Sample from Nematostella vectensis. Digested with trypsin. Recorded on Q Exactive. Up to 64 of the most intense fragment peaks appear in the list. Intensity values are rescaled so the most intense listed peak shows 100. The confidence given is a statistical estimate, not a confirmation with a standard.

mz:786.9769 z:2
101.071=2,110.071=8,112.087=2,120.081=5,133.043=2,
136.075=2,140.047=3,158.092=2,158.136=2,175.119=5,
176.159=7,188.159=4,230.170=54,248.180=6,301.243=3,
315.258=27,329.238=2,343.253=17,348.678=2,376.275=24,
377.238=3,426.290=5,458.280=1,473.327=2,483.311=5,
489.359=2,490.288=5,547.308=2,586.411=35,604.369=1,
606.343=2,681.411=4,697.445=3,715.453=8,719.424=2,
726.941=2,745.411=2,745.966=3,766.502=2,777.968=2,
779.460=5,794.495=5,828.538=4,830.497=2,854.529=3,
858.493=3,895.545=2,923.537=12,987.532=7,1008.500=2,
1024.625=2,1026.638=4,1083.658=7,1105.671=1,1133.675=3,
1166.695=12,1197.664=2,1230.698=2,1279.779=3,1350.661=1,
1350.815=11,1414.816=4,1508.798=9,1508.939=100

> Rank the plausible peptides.
- [TMT6plex]-IM[Oxidation]GPTIEPIK[TMT6plex] - 99%

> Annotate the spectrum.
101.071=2 [?],110.071=8 [?],112.087=2 [?],120.081=5 [?],133.043=2 [?],
136.075=2 [?],140.047=3 [?],158.092=2 [?],158.136=2 [?],175.119=5 [?],
176.159=7 [?],188.159=4 [?],230.170=54 [cleaved tag],248.180=6 [?],301.243=3 [?],
315.258=27 [a1],329.238=2 [?],343.253=17 [b1],348.678=2 [?],376.275=24 [y1],
377.238=3 [?],426.290=5 [b2-CH4SO],458.280=1 [?],473.327=2 [?],483.311=5 [b3-CH4SO],
489.359=2 [y2],490.288=5 [b2],547.308=2 [b3],586.411=35 [y3],604.369=1 [?],
606.343=2 [?],681.411=4 [b5-CH4SO],697.445=3 [y4-H2O],715.453=8 [y4],719.424=2 [?],
726.941=2 [?],745.411=2 [b5],745.966=3 [?],766.502=2 [?],777.968=2 [precursor-H2O 2+],
779.460=5 [?],794.495=5 [b6-CH4SO],828.538=4 [y5],830.497=2 [a6],854.529=3 [?],
858.493=3 [b6],895.545=2 [?],923.537=12 [b7-CH4SO],987.532=7 [b7],1008.500=2 [?],
1024.625=2 [?],1026.638=4 [y7],1083.658=7 [y8],1105.671=1 [?],1133.675=3 [b9-CH4SO],
1166.695=12 [y9-CH4SO],1197.664=2 [b9],1230.698=2 [y9],1279.779=3 [?],1350.661=1 [?],
1350.815=11 [?],1414.816=4 [?],1508.798=9 [?],1508.939=100 [?]

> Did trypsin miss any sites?
There are none.